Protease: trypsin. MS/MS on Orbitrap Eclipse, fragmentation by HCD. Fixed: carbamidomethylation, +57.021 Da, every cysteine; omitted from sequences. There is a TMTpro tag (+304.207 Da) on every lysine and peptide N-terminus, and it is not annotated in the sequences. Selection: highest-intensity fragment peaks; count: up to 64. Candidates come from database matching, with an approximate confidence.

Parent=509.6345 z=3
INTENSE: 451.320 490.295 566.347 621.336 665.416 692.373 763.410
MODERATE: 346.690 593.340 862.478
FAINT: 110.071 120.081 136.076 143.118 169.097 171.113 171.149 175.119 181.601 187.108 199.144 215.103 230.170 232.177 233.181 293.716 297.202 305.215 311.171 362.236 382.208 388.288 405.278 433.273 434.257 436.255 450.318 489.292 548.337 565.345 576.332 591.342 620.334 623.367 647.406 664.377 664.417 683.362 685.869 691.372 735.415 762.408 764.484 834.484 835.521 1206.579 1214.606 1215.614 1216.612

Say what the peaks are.
451.320 [y1 +K]; 566.347 [y2 +D]; 665.416 [y3 +V]; 764.484 [y4 +V]; 835.521 [y5 +A]; 362.236 [b1 +G]; 433.273 [b2 +A]; 490.295 [b3 +G]; 621.336 [b4 +M]; 692.373 [b5 +A]; 763.410 [b6 +A]; 862.478 [b7 +V]; 548.337 [y2-H2O]; 647.406 [y3-H2O]; 405.278 [a2]; 593.340 [a4]; 664.377 [a5]; 735.415 [a6]; 834.484 [a7]; 143.118 [internal AV-CO]; 171.113 [internal AV]; 171.149 [internal VV-CO]; 187.108 [internal VD-CO]; 199.144 [internal VV]; 215.103 [internal VD]; 305.215 [intact tag]

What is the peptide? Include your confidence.
GAGMAAVVDK, probability 99%

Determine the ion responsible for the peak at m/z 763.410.
The peak at m/z 763.410 comes from b6, that is, the first 6 residues (GAGMAA), charge 1+.

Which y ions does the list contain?
y1, y2, y3, y4 and y5.

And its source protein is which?
Hexokinase-2 (Hk2, O08528), residues 835 to 844.

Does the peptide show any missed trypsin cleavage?
Missed cleavages: none.